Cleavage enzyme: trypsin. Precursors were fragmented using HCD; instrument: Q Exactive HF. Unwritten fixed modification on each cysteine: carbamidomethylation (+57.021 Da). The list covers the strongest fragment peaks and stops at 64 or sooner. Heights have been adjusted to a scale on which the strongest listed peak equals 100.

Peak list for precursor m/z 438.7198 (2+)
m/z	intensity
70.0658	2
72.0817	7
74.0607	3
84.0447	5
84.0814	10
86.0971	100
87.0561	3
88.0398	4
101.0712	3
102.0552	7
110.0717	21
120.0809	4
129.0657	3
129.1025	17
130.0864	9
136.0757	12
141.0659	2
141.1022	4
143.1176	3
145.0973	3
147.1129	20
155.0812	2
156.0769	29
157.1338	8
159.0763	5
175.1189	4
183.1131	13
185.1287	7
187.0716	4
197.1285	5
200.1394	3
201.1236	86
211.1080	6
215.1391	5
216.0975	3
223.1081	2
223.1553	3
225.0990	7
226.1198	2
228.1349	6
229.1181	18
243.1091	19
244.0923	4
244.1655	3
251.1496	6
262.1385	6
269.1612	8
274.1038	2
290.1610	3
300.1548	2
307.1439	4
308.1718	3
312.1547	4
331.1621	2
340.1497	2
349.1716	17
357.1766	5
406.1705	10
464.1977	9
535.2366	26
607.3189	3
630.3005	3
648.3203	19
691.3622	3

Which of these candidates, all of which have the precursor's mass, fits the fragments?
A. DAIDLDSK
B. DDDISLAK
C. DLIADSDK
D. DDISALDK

Final answer: C, DLIADSDK.

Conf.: 99%
Labelled peaks: 86.0971: imm(L/I) | 201.1236: a2 | 535.2366: y5 | 147.1129: y1 | 648.3203: y6 | 229.1181: b2 | 349.1716: y3 | 129.1025: y1-H2O | 84.0814: imm(K-NH3) | 464.1977: y4 | 130.0864: y1-NH3 | 157.1338: internal IA-CO | 185.1287: internal IA | 262.1385: y2 | 211.1080: b2-H2O | 159.0763: internal AD-CO | 187.0716: internal AD | 88.0398: a1 | 300.1548: internal IAD | 331.1621: y3-H2O | 274.1038: internal ADS